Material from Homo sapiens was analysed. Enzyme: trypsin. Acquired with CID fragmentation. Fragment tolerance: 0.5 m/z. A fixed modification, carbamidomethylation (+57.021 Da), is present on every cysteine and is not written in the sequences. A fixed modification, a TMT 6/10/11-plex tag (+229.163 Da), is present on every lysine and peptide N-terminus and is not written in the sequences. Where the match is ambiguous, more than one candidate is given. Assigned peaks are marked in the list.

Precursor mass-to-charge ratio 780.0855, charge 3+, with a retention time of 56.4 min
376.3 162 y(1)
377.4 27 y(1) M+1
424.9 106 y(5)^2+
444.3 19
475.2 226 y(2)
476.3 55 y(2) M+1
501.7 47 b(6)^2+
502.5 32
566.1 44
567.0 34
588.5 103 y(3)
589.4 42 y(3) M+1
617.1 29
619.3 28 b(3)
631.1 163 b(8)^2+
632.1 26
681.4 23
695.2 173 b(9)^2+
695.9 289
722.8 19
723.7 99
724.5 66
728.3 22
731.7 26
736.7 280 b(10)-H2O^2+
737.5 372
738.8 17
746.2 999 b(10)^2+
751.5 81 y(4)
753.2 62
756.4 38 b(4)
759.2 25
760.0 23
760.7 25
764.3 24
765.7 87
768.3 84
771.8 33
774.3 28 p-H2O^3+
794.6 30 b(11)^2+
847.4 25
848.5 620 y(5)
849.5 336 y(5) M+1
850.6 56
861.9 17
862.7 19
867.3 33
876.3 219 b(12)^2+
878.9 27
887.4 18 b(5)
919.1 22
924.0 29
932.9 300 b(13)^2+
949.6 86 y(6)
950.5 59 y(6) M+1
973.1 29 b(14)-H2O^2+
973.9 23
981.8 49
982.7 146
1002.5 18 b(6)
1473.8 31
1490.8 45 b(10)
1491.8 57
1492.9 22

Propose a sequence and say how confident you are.
IIYHMDEEETPYLVK [99%]

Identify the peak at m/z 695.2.
Ion: b(9)^2+. m/z: 695.2. Corresponds to the first 9 residues (IIYHMDEEE), charge 2+.